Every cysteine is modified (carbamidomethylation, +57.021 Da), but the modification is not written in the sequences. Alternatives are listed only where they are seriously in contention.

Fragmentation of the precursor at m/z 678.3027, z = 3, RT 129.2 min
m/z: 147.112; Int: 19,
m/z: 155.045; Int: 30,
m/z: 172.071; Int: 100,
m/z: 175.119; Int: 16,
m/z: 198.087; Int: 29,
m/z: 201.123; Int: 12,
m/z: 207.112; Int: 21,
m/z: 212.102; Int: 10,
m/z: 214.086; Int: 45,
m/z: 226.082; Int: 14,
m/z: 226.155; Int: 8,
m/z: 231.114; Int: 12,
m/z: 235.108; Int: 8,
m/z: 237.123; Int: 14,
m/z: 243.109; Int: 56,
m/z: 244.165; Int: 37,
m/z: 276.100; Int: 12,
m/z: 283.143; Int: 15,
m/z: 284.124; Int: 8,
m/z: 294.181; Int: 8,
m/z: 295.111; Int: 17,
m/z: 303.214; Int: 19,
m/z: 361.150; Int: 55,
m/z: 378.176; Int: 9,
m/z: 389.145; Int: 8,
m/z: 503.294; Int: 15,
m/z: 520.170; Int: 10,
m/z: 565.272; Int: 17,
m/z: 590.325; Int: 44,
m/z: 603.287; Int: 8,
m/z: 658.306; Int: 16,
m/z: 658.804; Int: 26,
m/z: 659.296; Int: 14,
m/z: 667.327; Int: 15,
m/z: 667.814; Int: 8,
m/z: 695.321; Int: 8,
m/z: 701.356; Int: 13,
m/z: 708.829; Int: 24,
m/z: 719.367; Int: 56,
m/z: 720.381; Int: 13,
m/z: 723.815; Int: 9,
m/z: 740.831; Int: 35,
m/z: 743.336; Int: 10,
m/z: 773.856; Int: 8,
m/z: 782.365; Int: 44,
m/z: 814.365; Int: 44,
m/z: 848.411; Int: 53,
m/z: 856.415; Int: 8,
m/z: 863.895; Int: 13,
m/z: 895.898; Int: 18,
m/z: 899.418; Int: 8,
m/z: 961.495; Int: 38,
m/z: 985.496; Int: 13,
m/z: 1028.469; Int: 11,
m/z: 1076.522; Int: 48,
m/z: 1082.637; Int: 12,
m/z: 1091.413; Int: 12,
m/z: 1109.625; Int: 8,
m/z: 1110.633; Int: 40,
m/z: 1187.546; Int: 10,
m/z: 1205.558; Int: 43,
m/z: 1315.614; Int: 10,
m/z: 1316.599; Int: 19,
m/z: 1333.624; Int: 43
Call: GNAYFM[+15.9949]QEDLEESAERK
Posterior probability: 0.99
Mods: oxidation on M6 | Matched intensity: 67% | Protein: Sodium/potassium-transporting ATPase subunit beta (atp1b4, E7F9R1) | Taxon: Danio rerio | Neutral mass: 2031.886 Da
Peak assignments:
147.11  y1
303.21  y2
503.29  y4
590.33  y5
719.37  y6
848.41  y7
961.50  y8
1076.52  y9
1205.56  y10
603.29  y10 2+
1333.62  y11
740.83  y12 2+
814.37  y13 2+
895.90  y14 2+
659.30  y16 3+
172.07  b2
243.11  b3
701.36  y6-H2O
1187.55  y10-H2O
1315.61  y11-H2O
1316.60  y11-NH3
658.31  y11-H2O 2+
658.80  y11-NH3 2+
708.83  y12-CH4SO 2+
782.37  y13-CH4SO 2+
863.90  y14-CH4SO 2+
155.05  b2-NH3
226.08  b3-NH3
389.15  b4-NH3
207.11  AY-CO internal
235.11  AY internal
276.10  M[+15.9949]Q internal
295.11  FM[+15.9949] internal
520.17  M[+15.9949]QED internal

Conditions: Species of origin: Danio rerio. Sample details: material: whole brain homogenate. Enzyme: trypsin. Spectra from Q Exactive.